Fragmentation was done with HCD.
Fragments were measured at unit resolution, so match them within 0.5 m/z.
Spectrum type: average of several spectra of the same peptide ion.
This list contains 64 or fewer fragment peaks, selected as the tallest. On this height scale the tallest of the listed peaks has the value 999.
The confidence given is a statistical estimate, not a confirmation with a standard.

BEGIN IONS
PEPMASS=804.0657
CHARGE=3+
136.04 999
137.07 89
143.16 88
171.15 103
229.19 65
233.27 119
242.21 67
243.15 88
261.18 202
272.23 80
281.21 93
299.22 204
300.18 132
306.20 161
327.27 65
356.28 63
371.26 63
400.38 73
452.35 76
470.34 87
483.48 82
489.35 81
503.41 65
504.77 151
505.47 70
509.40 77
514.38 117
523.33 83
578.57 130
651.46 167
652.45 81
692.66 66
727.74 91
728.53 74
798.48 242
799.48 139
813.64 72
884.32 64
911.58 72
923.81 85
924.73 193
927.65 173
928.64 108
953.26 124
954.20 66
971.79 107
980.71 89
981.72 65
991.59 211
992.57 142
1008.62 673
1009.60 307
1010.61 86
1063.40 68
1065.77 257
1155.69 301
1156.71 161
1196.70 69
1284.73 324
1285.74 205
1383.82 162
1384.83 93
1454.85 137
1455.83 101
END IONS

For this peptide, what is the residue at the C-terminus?
Arginine (R)

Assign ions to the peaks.
y2 +PR at 272.23 | y3 +Q at 400.38 | y4 +N at 514.38 | y5 +H at 651.46 | y6 +F at 798.48 | y7 +I at 911.58 | y8 +P at 1008.62 | y9 +F at 1155.69 | y9^2 at 578.57 | y10 +E at 1284.73 | y11 +V at 1383.82 | y11^2 at 692.66 | y12 +A at 1454.85 | y13^3 +L at 523.33 | y17^2 at 971.79 | b2 +AA at 143.16 | b3 +Y at 306.20 | y8-17 at 991.59 | immonium Y at 136.04 | y5+i at 652.45 | y6+i at 799.48 | y8-17+i at 992.57 | y8+i at 1009.60 | y9+i at 1156.71 | y10+i at 1285.74 | y11+i at 1384.83 | y12+i at 1455.83

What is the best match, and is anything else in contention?
AAYYSTEGLAVEFPIFHNQPR
Confidence: 99%

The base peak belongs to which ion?
The peak at m/z 136.04 is the ion immonium Y, which here means the immonium ion of tyrosine.

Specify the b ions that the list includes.
b2 and b3.

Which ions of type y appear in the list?
y2, y3, y4, y5, y6, y7, y8, y9, y10, y11, y12, y13 and y17.